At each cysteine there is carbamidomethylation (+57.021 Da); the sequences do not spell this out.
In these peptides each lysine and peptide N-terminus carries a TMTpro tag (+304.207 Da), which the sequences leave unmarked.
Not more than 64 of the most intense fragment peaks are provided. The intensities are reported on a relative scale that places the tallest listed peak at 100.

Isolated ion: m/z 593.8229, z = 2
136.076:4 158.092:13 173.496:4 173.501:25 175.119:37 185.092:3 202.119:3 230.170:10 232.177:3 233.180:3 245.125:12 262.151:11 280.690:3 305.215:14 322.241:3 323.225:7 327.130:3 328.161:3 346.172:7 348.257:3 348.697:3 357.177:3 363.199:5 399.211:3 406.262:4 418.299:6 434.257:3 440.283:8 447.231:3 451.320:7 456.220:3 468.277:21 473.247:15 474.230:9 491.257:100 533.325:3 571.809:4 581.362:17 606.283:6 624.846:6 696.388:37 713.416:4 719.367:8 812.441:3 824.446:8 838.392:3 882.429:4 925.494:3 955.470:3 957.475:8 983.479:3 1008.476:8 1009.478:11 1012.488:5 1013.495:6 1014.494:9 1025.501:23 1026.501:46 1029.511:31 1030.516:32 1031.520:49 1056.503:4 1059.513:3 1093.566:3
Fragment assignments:
Y immonium: 136.076
y1-NH3: 158.092
y1: 175.119
y2-NH3: 245.125
y2: 262.151
cleaved tag: 305.215
y3-NH3: 346.172
LDQ internal: 357.177
y3: 363.199
a1: 440.283
b1: 468.277
y4-H2O: 473.247
y4-NH3: 474.230
y4: 491.257
b2: 581.362
y5: 606.283
b3: 696.388
y6: 719.367
b4: 824.446
b5: 925.494
Assignment: YLDQTSR
ID confidence: 99%
Modified residues: only the fixed ones
Monoisotopic mass: 1185.6314 Da
Precursor error: -0.2 ppm

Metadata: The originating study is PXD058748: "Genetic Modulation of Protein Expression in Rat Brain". Sample organism: Rattus norvegicus. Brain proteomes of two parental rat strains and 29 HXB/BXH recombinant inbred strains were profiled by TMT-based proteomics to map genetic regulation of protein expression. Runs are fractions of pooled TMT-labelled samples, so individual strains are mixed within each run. Conditions of this sample: material: whole brain. Digestion enzyme: trypsin. Spectra from Orbitrap Fusion, fragmentation method HCD.